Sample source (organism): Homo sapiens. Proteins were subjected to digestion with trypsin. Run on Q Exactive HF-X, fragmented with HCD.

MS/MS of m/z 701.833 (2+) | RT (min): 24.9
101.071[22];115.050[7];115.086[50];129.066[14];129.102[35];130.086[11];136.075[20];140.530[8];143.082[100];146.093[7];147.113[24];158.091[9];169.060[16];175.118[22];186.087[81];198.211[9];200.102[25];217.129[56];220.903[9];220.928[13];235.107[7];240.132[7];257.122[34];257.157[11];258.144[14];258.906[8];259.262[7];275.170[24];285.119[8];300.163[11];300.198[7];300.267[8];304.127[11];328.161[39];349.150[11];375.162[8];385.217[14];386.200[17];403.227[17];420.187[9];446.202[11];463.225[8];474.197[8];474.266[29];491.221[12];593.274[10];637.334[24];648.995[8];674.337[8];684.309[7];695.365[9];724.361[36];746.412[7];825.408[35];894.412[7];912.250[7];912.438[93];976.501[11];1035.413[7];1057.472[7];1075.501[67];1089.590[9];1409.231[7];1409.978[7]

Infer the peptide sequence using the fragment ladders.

From precursor m/z 701.833 and charge 2+, the neutral mass comes to 1401.651 Da.

y-ion series, C-terminus onward, starting at 19.018 (water plus a proton):
y1 147.113: +128.095 = K
y2 275.170: +128.057 = Q
y3 403.227: +128.057 = Q
y4 474.266: +71.039 = A
y5 637.334: +163.068 = Y
y6 724.361: +87.027 = S
y7 825.408: +101.047 = T
y8 912.438: +87.030 = S
y9 1075.501: +163.063 = Y
Gap from the last y ion to MH+: 327.16 = an unresolved gap

The b series is read from the N-terminus and starts from a proton (1.007):
b2 143.082: +142.075 = possibly A + A
b3 200.102: +57.020 = G
b4 328.161: +128.059 = Q
b5 491.221: +163.060 = Y

Putting the steps together: [142.075 Da]GQYSTSYAQQK. This is not a full sequence.

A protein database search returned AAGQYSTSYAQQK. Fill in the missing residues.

142.075: AA, 142.074 by calculation
The peptide's calculated mass is 1401.652 Da.

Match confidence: 0.99
Matched peaks:
b2+ 143.082
y8+ 912.438
GQ internal 186.087
y9+ 1075.501
a2+ 115.086
b4+ 328.161
y6+ 724.361
y1-H2O+ 129.102
y7+ 825.408
QQ internal 257.122
y4+ 474.266
b3+ 200.102
y2+ 275.170
y5+ 637.334
y1+ 147.113
imm(Q) 101.071
imm(Y) 136.075
y3-NH3+ 386.200
y3+ 403.227
y2-NH3+ 258.144
AG internal 129.066
y3-H2O+ 385.217
b5+ 491.221
GQY internal 349.150
y1-NH3+ 130.086
y10-H2O++ 593.274
AGQY internal 420.187
GQ-CO internal 158.091
a5+ 463.225
b5-NH3+ 474.197
YA internal 235.107